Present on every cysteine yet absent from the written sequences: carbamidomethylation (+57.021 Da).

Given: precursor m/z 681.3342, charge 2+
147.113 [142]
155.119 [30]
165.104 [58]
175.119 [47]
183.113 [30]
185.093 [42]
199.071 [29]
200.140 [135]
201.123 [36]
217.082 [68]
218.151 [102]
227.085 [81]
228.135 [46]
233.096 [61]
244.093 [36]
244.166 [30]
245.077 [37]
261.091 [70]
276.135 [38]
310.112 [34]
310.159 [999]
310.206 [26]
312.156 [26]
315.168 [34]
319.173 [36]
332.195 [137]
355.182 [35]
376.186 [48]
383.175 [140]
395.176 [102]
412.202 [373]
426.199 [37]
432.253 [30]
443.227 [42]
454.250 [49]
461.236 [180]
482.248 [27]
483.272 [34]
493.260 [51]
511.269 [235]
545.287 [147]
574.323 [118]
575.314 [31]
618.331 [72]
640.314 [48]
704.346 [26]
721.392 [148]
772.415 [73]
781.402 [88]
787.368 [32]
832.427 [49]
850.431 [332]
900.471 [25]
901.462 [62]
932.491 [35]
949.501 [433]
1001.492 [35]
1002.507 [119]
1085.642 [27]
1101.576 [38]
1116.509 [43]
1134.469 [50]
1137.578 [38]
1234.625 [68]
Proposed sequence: EMVTENLPCLR (90%)
Molecular formula: C56H96N16O19S2; Error: +4.4 ppm; Observed mass: 1360.654 Da; Order taken from the database: E1-M2, N6-L7, P8-L10
Fragment annotation:
m/z 175.119: y1 +R
m/z 545.287: y4 +PCL
m/z 772.415: y6 +NL
m/z 901.462: y7 +E
m/z 1002.507: y8 +T
m/z 1101.576: y9 +V
m/z 261.091: b2 +EM
m/z 233.096: a2
Another precursor seems to contribute: DEDGYYWISGR/2 at m/z 680.80, with b2 245.077, y3 319.173, y6 781.402, y8 1001.492, y9 1116.509

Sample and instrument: Sample conditions: organism: Plasmodium falciparum; strain: NF54; extract: streptavidin pull-down of biotinylated proteins; method: nanoLC-MS/MS Orbitrap Exploris 480 DDA positive mode. Digestion of the proteins employed trypsin. Fragmentation = HCD.